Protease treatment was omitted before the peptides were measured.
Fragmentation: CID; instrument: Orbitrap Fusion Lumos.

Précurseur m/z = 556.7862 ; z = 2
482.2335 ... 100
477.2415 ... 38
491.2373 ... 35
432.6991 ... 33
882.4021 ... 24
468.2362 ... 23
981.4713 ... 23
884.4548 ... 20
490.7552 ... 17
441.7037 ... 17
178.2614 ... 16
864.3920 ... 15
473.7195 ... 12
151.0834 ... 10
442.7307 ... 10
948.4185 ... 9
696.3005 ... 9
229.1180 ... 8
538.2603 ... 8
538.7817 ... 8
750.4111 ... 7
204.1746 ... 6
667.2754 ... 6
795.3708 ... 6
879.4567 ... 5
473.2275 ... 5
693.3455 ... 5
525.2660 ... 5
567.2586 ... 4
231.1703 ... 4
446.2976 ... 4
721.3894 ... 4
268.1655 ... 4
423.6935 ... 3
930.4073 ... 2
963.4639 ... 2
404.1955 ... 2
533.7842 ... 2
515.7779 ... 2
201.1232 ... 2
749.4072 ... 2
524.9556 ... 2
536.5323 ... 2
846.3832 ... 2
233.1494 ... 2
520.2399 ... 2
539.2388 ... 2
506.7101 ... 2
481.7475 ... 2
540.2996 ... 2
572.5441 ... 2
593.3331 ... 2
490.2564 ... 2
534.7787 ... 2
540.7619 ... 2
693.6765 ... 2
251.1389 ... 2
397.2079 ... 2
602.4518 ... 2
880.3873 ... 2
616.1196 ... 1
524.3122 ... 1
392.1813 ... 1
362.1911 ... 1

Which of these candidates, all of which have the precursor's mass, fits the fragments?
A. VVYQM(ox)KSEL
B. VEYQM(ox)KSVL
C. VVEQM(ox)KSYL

Answer: B, VEYQM(ox)KSVL.

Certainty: 99%
Peak annotations: 482.2335 -> b8-H2O^2, 491.2373 -> b8^2, 432.6991 -> b7-H2O^2, 882.4021 -> b7, 981.4713 -> b8, 884.4548 -> y7, 441.7037 -> b7^2, 864.3920 -> b7-H2O, 442.7307 -> y7^2, 229.1180 -> b2, 667.2754 -> b5, 795.3708 -> b6, 567.2586 -> int(YQM(ox)K), 231.1703 -> y2, 446.2976 -> y4, 721.3894 -> y6, 963.4639 -> b8-H2O, 404.1955 -> int(QM(ox)K), 201.1232 -> a2, 520.2399 -> b4, 593.3331 -> y5, 392.1813 -> b3